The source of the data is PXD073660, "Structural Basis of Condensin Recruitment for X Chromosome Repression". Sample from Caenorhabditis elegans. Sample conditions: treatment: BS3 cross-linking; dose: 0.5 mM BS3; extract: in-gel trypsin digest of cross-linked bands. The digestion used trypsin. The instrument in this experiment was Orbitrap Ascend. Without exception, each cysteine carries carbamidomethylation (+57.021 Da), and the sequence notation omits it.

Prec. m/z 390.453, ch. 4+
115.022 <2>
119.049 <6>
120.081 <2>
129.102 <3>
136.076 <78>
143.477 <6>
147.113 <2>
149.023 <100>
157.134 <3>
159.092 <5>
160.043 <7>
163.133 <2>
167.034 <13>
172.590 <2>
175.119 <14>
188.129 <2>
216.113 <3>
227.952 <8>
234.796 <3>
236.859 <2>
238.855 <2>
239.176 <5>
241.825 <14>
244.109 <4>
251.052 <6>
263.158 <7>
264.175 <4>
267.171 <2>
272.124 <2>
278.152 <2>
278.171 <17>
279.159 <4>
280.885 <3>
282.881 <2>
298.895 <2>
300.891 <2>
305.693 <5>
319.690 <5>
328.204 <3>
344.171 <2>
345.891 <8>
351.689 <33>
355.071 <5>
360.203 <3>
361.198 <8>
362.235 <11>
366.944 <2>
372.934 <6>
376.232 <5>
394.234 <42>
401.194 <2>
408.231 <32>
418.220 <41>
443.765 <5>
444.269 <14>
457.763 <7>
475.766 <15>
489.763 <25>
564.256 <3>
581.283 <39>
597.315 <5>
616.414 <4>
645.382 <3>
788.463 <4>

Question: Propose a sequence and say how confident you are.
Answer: RRLEM(ox)IYYGWR
Est. probability: 99%

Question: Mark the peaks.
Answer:
- immonium Y, 136.076
- immonium W, 159.092
- y2-NH3 2+, 172.590
- y1, 175.119
- internal-GW-CO, 216.113
- b5 3+, 234.796
- internal-GW, 244.109
- b4 2+, 278.171
- y2-NH3, 344.171
- b5 2+, 351.689
- y2, 361.198
- y3-NH3, 401.194
- b6 2+, 408.231
- y3, 418.220
- b7 2+, 489.763
- y4-NH3, 564.256
- y4, 581.283